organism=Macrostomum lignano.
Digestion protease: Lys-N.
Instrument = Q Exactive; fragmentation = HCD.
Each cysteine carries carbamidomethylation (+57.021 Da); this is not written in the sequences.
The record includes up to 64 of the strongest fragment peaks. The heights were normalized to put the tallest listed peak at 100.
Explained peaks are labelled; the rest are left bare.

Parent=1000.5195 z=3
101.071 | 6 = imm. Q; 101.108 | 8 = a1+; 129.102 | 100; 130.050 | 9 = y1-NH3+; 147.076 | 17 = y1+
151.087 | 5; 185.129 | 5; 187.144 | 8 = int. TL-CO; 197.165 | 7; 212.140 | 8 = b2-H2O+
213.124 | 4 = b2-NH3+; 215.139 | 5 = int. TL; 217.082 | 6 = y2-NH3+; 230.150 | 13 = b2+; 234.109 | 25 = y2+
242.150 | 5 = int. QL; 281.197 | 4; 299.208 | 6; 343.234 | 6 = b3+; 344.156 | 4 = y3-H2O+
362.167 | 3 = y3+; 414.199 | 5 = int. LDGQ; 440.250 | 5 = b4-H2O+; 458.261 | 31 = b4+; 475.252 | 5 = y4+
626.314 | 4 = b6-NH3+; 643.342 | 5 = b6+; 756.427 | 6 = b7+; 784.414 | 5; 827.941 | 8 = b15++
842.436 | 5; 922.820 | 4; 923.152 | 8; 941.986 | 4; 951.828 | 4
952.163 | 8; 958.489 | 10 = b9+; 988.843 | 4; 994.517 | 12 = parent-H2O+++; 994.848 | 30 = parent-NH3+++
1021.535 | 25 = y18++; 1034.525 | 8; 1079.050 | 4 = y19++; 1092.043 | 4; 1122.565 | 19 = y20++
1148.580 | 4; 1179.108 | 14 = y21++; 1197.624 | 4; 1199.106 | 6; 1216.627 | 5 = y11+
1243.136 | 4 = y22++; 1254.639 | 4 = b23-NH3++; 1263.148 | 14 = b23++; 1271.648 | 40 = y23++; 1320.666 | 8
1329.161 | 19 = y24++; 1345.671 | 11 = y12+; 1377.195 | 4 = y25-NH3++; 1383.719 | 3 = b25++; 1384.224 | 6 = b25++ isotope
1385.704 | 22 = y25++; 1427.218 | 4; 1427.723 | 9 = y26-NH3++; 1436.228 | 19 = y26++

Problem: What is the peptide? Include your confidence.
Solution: KTLDGQLSDLQARLDEATRQIGDLQSQ 0.99

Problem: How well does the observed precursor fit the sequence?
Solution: Referenced to the computed m/z of 1000.5179, the error is +1.6 ppm.

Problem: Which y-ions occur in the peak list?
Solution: y1, y2, y3, y4, y11, y12, y18, y19, y20, y21, y22, y23, y24, y25 and y26.

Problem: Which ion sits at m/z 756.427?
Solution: The peak at m/z 756.427 comes from b7+, that is, the first 7 residues (KTLDGQL), charge 1+.

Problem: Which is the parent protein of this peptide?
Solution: Myosin heavy chain (BOX15_Mlig030327g1, A0A267EE99), residues 1247 to 1273 (not unique: other genes encoding it, 3).